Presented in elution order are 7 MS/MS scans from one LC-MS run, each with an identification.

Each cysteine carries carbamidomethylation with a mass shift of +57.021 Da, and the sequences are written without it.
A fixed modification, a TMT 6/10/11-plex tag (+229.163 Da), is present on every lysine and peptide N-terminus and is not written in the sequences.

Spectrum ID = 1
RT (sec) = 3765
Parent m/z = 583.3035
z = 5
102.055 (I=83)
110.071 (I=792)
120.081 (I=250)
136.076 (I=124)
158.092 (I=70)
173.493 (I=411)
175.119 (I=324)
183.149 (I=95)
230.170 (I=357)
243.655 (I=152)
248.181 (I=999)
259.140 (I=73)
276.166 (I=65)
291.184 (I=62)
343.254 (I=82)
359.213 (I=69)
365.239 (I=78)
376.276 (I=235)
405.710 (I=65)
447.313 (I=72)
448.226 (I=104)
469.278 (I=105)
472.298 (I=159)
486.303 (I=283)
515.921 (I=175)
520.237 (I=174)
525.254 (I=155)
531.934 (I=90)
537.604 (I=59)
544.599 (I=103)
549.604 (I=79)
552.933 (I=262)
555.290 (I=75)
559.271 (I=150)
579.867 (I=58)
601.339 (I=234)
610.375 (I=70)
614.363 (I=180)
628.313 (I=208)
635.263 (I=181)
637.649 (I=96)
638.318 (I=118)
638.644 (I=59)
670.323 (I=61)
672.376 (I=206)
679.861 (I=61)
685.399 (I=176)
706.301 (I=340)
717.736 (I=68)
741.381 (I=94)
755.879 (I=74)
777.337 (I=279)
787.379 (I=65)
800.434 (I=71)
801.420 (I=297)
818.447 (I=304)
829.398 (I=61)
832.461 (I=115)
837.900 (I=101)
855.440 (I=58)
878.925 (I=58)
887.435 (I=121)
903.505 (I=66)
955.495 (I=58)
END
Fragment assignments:
- y1 +R, 175.119
- y2 +T, 276.166
- y4 +PI, 486.303
- y4²⁺, 243.655
- y6 +GA, 614.363
- y7 +A, 685.399
- y8 +F, 832.461
- y9 +A, 903.505
- b4²⁺, 405.710
- b9²⁺, 670.323
- b11²⁺ +PH, 787.379
- b11³⁺, 525.254
- b12²⁺ +T, 837.900
- b13²⁺ +V, 887.435
- b14³⁺ +H, 637.649
- y1-NH3, 158.092
- y2-NH3, 259.140
- y4-NH3, 469.278
- b13-NH3²⁺, 878.925
- immonium E, 102.055
- immonium H, 110.071
- immonium F, 120.081
- immonium Y, 136.076
- tag ion, 230.170
Proposed sequence: CTYRPVM(ox)EGPHTVHVAFAGAPITR (0.99)
Mods: oxidation on M7; Elemental formula: C126[13C]4H203N36[15N]O35S2; Precursor error: +0.8 ppm; Cleavages seen: 13 of 23; Residues the ladder does not order: C1-R4, P5-G9, P10-H11, G19-A20, P21-I22

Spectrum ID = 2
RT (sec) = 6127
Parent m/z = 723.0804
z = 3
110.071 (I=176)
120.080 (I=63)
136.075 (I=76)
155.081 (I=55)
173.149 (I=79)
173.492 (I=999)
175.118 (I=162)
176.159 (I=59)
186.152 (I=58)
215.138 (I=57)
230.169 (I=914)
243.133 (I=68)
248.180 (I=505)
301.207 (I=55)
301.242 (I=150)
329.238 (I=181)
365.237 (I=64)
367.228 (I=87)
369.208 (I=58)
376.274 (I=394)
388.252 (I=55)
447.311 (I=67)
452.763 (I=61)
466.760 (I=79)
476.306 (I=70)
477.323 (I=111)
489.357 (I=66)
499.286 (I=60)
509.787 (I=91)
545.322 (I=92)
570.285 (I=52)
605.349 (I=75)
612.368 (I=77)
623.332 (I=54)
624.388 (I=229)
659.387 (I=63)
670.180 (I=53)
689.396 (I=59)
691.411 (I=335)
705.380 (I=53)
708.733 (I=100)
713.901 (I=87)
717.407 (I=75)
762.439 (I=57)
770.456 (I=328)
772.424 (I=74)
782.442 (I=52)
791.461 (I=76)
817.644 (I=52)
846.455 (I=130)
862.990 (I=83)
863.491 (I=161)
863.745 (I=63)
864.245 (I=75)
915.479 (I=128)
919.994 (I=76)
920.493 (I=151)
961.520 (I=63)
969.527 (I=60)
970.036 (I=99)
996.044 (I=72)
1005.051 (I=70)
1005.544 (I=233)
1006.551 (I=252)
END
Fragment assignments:
- y1 +K, 376.274
- y2 +T, 477.323
- y3 +F, 624.388
- y14²⁺, 919.994
- b1 +V, 329.238
- b2 +F, 476.306
- b3 +E, 605.349
- b6²⁺ +GNR, 466.760
- b12²⁺, 772.424
- b6-NH3, 915.479
- a1, 301.242
- prec-NH3³⁺, 717.407
- immonium F, 120.080
- tag ion, 230.169
- y14²⁺ isotope, 920.493
Proposed sequence: VFEGNRPTNSIVFTK (0.99)
Mods: only the fixed ones; Elemental formula: C93[13C]8H161N23[15N]2O27; Precursor error: -0.4 ppm; Cleavages seen: 7 of 14; Residues the ladder does not order: G4-R6, P7-V12

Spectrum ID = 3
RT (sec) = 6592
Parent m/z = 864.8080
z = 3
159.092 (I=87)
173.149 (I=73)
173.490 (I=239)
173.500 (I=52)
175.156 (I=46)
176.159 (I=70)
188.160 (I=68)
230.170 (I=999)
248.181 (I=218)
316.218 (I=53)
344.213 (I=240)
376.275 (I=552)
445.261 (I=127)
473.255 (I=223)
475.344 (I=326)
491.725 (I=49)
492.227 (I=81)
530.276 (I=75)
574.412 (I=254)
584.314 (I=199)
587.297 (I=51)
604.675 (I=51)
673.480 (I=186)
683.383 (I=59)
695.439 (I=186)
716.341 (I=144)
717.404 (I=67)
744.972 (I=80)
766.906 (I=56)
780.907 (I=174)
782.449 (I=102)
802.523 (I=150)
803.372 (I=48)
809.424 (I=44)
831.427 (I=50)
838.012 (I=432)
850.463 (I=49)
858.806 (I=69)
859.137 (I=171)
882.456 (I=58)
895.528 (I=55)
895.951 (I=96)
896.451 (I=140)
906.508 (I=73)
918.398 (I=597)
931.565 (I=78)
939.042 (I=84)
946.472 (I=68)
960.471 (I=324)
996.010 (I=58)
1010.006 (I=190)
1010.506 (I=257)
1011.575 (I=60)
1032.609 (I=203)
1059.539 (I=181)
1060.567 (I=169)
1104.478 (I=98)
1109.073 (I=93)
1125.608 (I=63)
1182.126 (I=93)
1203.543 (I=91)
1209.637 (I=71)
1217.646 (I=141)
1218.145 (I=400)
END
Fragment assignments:
- y1 +K, 376.275
- y2 +V, 475.344
- y3 +V, 574.412
- y4 +V, 673.480
- y5 +E, 802.523
- y6 +E, 931.565
- y7 +T, 1032.609
- y8²⁺ +K, 695.439
- y9²⁺ +V, 744.972
- y10²⁺ +W, 838.012
- y11²⁺ +D, 895.528
- y12²⁺ +S, 939.042
- b1 +N, 344.213
- b2 +E, 473.255
- b3 +G, 530.276
- b4 +G, 587.297
- b5 +E, 716.341
- b6 +S, 803.372
- b7 +D, 918.398
- b8 +W, 1104.478
- b9 +V, 1203.543
- b10²⁺ +K, 780.907
- b11²⁺ +T, 831.427
- b12²⁺ +E, 895.951
- b13²⁺ +E, 960.471
- b14²⁺ +V, 1010.006
- b15²⁺ +V, 1059.539
- b16²⁺ +V, 1109.073
- a1, 316.218
- a2, 445.261
- prec-H2O³⁺, 858.806
- prec-NH3³⁺, 859.137
- immonium W, 159.092
- tag ion, 230.170
- b12²⁺ isotope, 896.451
- b14²⁺ isotope, 1010.506
Proposed sequence: NEGGESDWVKTEEVVVK (0.99)
Mods: only the fixed ones; Elemental formula: C106[13C]12H189N24[15N]3O37; Precursor error: -1.1 ppm; Cleavages seen: 16 of 16; Residues the ladder does not order: none

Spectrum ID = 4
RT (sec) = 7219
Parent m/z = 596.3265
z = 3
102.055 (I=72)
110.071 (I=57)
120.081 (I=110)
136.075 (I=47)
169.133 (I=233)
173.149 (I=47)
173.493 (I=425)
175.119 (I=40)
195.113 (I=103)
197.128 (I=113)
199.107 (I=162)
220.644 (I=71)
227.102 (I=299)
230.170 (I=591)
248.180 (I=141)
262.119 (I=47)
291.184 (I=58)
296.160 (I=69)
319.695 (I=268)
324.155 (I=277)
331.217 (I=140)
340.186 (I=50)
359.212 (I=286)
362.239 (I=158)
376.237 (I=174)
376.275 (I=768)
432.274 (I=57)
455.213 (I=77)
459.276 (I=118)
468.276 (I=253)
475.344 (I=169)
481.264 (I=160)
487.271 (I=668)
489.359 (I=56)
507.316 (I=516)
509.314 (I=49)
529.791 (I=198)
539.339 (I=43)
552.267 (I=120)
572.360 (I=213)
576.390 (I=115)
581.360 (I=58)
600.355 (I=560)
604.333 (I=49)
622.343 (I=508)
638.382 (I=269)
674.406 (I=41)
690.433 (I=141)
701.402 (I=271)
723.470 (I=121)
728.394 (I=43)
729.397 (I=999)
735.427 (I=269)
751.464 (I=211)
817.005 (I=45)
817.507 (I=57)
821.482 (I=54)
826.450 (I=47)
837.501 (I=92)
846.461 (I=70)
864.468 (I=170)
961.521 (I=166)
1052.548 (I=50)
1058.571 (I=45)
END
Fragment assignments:
- y1 +K, 376.275
- y2 +M, 507.316
- y3 +D, 622.343
- y4 +I, 735.427
- y5 +E, 864.468
- y6 +P, 961.521
- y6²⁺, 481.264
- y7 +P, 1058.571
- y7²⁺, 529.791
- b1 +E, 359.212
- b2 +Q, 487.271
- b3 +L, 600.355
- b4 +E, 729.397
- b5 +P, 826.450
- b7 +PE, 1052.548
- y3-H2O, 604.333
- y5-H2O, 846.461
- a1, 331.217
- a2, 459.276
- a3, 572.360
- a4, 701.402
- int. PP, 195.113
- int. EP-CO, 199.107
- int. EP, 227.102
- int. EPP, 324.155
- int. LEP, 340.186
- int. PEID, 455.213
- int. PPEID, 552.267
- immonium E, 102.055
- tag ion, 230.170
Proposed sequence: EQLEPPEIDMK (0.99)
Mods: only the fixed ones; Elemental formula: C73[13C]8H133N15[15N]2O25S; Precursor error: -0.6 ppm; Cleavages seen: 10 of 10; Residues the ladder does not order: none
Probably co-isolated: THLGLPVFNTVK/3 at m/z 595.37, with b2 468.276, y2 475.344, y3 576.390, b3 581.360, b4 638.382, y4 690.433, b5 751.464, y5 837.501

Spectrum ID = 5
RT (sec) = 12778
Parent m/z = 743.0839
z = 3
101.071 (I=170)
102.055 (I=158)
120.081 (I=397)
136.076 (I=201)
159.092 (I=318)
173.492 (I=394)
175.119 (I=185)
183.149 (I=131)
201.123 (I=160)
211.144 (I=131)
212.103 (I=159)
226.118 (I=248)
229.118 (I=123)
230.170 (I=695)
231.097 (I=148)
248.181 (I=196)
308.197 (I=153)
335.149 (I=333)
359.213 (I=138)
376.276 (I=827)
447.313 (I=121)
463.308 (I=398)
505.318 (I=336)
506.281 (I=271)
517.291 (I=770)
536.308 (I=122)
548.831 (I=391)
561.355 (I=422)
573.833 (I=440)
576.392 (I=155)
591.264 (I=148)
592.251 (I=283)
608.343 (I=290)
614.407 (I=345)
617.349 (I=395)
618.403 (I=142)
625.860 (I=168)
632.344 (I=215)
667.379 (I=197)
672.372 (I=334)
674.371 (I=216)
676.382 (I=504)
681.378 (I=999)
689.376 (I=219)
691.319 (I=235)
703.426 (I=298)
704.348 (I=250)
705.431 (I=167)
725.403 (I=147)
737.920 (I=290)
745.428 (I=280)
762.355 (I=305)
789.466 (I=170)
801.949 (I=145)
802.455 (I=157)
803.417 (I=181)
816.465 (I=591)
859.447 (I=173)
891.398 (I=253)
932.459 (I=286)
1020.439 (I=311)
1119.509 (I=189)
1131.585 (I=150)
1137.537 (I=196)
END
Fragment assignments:
- y1 +K, 376.276
- y2 +A, 447.313
- y4 +GG, 561.355
- y5 +D, 676.382
- y6 +I, 789.466
- y9²⁺ +PPL, 548.831
- b4, 632.344
- b5 +L, 745.428
- b6 +A, 816.465
- b8 +WE, 1131.585
- int. PPL, 308.197
- int. PPLID, 536.308
- immonium E, 102.055
- immonium W, 159.092
- tag ion, 230.170
Proposed sequence: DSVTLAWEPPLIDGGAK (0.99)
Mods: only the fixed ones; Elemental formula: C96[13C]8H165N21[15N]2O30; Precursor error: -0.1 ppm; Cleavages seen: 9 of 16; Residues the ladder does not order: D1-T4, W7-E8, P9-L11
Probably co-isolated: EFPAGQYDPQTGAGLVCIEELSK/4 at m/z 742.63, with y2 463.308, b2 506.281, y3 576.392, b4 674.371, y4 705.431, b6 859.447, b8 1137.537

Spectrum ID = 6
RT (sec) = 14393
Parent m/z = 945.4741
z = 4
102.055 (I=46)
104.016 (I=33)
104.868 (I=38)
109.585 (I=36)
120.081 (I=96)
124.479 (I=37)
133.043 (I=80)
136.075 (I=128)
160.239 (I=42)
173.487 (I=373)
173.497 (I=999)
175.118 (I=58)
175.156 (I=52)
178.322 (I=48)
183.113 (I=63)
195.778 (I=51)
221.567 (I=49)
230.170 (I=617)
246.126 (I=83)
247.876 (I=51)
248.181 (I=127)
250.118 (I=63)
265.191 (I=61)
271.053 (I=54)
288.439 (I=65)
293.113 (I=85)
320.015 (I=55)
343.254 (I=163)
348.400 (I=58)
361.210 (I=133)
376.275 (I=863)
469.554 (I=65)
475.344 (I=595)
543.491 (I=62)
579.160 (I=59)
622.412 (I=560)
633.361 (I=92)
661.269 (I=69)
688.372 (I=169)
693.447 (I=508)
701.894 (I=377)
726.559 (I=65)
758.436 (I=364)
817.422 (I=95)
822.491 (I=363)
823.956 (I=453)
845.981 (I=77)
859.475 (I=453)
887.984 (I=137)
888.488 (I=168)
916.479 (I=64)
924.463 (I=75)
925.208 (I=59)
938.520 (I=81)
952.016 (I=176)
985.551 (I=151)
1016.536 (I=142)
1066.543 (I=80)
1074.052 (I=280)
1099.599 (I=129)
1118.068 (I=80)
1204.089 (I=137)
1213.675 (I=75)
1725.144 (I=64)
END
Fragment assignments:
- y1 +K, 376.275
- y2 +V, 475.344
- y3 +F, 622.412
- y4 +A, 693.447
- y5 +E, 822.491
- y6 +Y, 985.551
- y7 +N, 1099.599
- b1 +M, 361.210
- b18²⁺, 1204.089
- immonium E, 102.055
- immonium F, 120.081
- immonium C(cam), 133.043
- immonium Y, 136.075
- tag ion, 230.170
Proposed sequence: MKEEEVEALMAGQEDSNGCINYEAFVK (0.90)
Mods: only the fixed ones; Elemental formula: C154[13C]12H263N36[15N]3O54S3; Precursor error: +4.4 ppm; Cleavages seen: 9 of 26; Residues the ladder does not order: K2-G18, C19-I20

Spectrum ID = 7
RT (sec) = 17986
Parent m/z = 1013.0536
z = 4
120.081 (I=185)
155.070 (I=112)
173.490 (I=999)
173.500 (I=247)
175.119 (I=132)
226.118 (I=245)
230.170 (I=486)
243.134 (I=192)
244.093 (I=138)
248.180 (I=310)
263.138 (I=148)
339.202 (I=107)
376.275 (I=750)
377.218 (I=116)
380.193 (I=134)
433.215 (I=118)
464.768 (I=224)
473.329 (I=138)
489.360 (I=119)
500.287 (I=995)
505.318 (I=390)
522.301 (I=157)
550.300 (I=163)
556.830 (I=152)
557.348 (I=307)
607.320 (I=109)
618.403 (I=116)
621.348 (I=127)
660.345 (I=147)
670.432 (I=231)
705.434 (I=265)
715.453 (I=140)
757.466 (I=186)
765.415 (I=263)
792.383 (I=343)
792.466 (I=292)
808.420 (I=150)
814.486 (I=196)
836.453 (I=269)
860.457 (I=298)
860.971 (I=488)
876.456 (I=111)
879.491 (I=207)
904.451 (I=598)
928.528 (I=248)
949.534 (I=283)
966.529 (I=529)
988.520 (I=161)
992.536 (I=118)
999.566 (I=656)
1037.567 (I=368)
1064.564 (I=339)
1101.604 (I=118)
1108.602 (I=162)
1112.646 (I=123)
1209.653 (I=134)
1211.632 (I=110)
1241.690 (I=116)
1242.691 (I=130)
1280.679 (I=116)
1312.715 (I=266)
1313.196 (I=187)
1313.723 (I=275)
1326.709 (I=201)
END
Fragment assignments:
- y1 +R, 175.119
- y4 +SGN, 433.215
- y6 +NL, 660.345
- y8 +SL, 860.457
- y9 +Q, 988.520
- y10 +L, 1101.604
- y12 +PQ, 1326.709
- y16²⁺, 860.971
- b3 +VLD, 557.348
- b4 +L, 670.432
- b5 +S, 757.466
- b6 +G, 814.486
- b7 +N, 928.528
- b8 +A, 999.566
- b9 +L, 1112.646
- b10 +E, 1241.690
- int. GPA, 226.118
- int. LPQ, 339.202
- int. PPGQ, 380.193
- int. PPGQGL, 550.300
- tag ion, 230.170
- b10 isotope, 1242.691
Proposed sequence: VLDLSGNALEALPPGQGLGPAEPPSLPQLQSLNLSGNR (0.90)
Mods: only the fixed ones; Elemental formula: C175[13C]4H295N48[15N]O57; Precursor error: +1.4 ppm; Cleavages seen: 16 of 37; Residues the ladder does not order: V1-D3, A11-E22, P23-L26, P27-Q28, S31-L32, N33-L34, S35-N37

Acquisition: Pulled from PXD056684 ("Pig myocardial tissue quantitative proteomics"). Sample: Sus scrofa domesticus. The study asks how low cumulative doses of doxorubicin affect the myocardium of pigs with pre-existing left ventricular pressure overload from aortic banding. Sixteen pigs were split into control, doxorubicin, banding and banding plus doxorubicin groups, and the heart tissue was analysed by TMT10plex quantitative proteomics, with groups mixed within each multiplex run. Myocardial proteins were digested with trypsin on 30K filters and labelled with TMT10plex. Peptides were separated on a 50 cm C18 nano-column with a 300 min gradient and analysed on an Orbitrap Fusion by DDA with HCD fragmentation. Recorded for this sample: strain: Large White; material: myocardial tissue. Proteins were digested with trypsin. Tandem mass spectra were obtained on Orbitrap Fusion by means of HCD fragmentation.